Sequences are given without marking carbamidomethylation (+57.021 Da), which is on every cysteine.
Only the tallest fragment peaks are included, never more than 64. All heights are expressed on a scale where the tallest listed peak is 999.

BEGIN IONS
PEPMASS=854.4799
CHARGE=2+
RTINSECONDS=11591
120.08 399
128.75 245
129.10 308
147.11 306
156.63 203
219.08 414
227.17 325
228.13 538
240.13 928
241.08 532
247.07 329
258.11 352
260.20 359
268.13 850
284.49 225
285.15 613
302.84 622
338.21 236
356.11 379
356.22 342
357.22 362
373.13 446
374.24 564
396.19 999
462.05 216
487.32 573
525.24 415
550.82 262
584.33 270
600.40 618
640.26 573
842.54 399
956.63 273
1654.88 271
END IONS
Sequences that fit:
1) QEKVMHQLNLINLK, highly likely, 90%
Share of listed intensity explained: 27%
Bond coverage: 6 of 13
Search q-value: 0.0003
Organism: Candida albicans
What each peak is:
129.10	y1-H2O
147.11	y1
241.08	b2-NH3
258.11	b2
260.20	y2
357.22	y3-NH3
374.24	y3
487.32	y4
600.40	y5

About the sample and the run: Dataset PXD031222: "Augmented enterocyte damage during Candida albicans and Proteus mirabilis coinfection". Species in the dataset: Candida albicans and Proteus mirabilis HI4320. The sample: strain: HI4320; medium: KBM cell culture medium; treatment: none (unconditioned medium); time: 5 h. The proteins had been digested by trypsin. Data acquired on Q Exactive HF.